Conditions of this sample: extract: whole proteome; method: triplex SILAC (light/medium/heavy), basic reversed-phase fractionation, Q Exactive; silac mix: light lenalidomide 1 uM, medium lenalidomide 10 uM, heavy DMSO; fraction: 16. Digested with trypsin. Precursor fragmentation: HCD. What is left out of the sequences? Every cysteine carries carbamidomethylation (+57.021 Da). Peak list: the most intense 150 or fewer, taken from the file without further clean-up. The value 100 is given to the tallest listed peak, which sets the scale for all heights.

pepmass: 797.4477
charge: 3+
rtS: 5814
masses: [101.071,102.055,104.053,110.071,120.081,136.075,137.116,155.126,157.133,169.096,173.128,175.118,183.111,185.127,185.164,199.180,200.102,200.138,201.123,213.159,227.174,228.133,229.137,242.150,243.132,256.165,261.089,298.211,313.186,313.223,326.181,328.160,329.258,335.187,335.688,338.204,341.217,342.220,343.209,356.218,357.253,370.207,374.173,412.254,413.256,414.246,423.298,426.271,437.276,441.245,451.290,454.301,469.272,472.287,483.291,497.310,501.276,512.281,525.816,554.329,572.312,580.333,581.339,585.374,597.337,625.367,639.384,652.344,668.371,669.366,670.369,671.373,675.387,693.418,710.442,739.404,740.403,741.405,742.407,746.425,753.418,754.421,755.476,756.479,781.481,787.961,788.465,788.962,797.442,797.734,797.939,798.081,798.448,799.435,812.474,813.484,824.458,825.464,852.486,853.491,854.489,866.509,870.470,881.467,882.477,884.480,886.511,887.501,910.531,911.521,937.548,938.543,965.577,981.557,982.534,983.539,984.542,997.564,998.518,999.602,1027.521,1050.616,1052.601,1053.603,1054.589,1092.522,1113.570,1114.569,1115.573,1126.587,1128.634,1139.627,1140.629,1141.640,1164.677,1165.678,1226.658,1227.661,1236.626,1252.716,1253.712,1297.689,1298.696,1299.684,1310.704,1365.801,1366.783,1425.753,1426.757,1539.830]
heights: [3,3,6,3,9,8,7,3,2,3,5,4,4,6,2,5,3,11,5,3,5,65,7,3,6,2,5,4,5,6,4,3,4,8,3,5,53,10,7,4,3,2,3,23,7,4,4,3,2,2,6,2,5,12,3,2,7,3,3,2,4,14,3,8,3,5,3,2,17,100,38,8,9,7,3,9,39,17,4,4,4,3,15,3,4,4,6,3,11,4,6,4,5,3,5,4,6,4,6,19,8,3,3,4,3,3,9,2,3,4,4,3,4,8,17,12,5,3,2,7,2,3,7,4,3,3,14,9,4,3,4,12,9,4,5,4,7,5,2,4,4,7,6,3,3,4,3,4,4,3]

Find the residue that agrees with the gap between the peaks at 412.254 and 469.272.
The two peaks differ by 57.018; this matches glycine (G), residue mass 57.021.

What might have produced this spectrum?
(carb)-ALLAGQAALLQALMELAPASAPAR 0.99

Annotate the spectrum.
101.071 -> imm Q, 102.055 -> imm E, 104.053 -> imm M, 157.133 -> int LA-CO, 169.096 -> int AP, 175.118 -> y1+, 185.127 -> int LA, 199.180 -> int LL-CO, 200.102 -> int QA, 200.138 -> a2+, 227.174 -> int LL, 228.133 -> b2+, 229.137 -> b2+ isotope, 242.150 -> int LQ, 243.132 -> int EL, 256.165 -> int AAL, 261.089 -> int ME, 298.211 -> int LLA, 313.186 -> int LQA, 313.223 -> a3+, 326.181 -> y3-NH3+, 328.160 -> int AGQA, 335.187 -> y7++, 335.688 -> y7++ isotope, 341.217 -> b3+, 342.220 -> b3+ isotope, 343.209 -> y3+, 370.207 -> int LAGQ, 374.173 -> int LME, 412.254 -> b4+, 413.256 -> b4+ isotope, 414.246 -> y4+, 426.271 -> int ALLQ, 469.272 -> b5+, 501.276 -> y5+, 572.312 -> y6+, 597.337 -> b6+, 652.344 -> y7-NH3+, 668.371 -> b7+, 669.366 -> y7+, 670.369 -> y7+ isotope, 671.373 -> y7+ 2nd isotope, 739.404 -> b8+, 740.403 -> y8+, 741.405 -> y8+ isotope, 742.407 -> y8+ 2nd isotope, 797.442 -> p+++, 852.486 -> b9+, 853.491 -> y9+, 854.489 -> y9+ isotope, 965.577 -> b10+, 982.534 -> y10+, 983.539 -> y10+ isotope, 984.542 -> y10+ 2nd isotope, 1113.570 -> y11+, 1114.569 -> y11+ isotope, 1115.573 -> y11+ 2nd isotope, 1164.677 -> b12+, 1165.678 -> b12+ isotope, 1226.658 -> y12+, 1227.661 -> y12+ isotope, 1297.689 -> y13+, 1298.696 -> y13+ isotope, 1425.753 -> y14+, 1426.757 -> y14+ isotope